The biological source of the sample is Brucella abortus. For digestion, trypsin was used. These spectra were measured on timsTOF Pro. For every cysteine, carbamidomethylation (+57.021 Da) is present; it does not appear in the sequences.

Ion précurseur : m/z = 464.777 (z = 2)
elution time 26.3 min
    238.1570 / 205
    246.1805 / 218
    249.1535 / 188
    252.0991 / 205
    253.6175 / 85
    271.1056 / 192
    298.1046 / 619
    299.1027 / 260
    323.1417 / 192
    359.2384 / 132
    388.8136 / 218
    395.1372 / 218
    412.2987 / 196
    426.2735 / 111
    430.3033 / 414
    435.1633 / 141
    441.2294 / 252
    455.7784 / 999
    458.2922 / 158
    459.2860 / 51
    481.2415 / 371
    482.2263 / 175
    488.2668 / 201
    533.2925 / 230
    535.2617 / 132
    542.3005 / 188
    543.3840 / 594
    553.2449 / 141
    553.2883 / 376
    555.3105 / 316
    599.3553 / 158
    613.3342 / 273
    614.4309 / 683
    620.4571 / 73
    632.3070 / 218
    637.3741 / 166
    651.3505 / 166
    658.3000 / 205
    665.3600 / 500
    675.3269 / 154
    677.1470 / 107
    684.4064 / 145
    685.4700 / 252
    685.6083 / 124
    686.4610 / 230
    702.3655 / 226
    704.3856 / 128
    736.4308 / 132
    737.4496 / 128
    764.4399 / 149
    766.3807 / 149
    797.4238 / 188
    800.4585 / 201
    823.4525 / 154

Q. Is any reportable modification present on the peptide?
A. Negative.

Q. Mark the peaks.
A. y2 at 246.1805, y4 at 430.3033, y5 at 543.3840, y6 at 614.4309, y7 at 685.4700, b3-NH3 at 298.1046, b5-H2O at 481.2415, b5-NH3 at 482.2263, b7-H2O at 665.3600, b8-H2O at 764.4399, parent-H2O++ at 455.7784

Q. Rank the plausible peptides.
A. QDAAIALVK (confidence 99%)

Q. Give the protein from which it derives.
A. Sugar ABC transporter, periplasmic sugar-binding protein (BruAb2_0877, Q577B9), residues 314 to 322.

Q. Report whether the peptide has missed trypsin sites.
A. None present.

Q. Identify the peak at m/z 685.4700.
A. The peak at m/z 685.4700 belongs to y7, i.e. the last 7 residues (AAIALVK), charge 1+.